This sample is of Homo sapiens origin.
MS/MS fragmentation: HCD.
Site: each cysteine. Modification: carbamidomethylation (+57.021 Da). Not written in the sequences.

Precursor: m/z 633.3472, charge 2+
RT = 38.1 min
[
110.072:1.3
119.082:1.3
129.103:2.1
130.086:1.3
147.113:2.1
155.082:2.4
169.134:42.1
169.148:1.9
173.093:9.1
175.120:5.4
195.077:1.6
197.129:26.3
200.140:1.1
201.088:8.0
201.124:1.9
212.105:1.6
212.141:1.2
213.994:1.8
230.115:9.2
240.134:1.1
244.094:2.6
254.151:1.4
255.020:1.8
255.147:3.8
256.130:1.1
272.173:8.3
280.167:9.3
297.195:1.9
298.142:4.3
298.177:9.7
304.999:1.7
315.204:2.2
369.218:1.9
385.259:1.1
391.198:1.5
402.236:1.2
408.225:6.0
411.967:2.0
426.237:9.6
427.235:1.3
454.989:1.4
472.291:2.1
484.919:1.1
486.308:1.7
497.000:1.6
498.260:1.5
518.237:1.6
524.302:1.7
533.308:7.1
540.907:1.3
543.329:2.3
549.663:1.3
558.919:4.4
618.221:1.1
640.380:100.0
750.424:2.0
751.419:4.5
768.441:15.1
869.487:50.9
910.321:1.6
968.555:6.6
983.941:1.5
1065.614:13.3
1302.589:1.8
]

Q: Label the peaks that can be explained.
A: 175.120: y1 +R | 272.173: y2 +P | 385.259: y3 +L | 472.291: y4 +S | 543.329: y5 +A | 640.380: y6 +P | 768.441: y7 +Q | 869.487: y8 +T | 968.555: y9 +V | 1065.614: y10 +P | 533.308: y10²⁺ | 201.088: b2 +AE | 298.142: b3 +P | 498.260: b5 +VT | 255.147: y2-NH3 | 750.424: y7-H2O | 751.419: y7-NH3 | 426.237: y8-H2O²⁺ | 524.302: y10-H2O²⁺ | 173.093: a2 | 169.134: PV-CO internal | 197.129: PV internal | 201.124: VT internal | 212.105: TQ-H2O internal | 230.115: TQ internal | 256.130: PAS internal | 280.167: PVT-H2O internal | 298.177: PVT internal | 369.218: PASL internal

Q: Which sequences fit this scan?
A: AEPVTQPASLPR 99%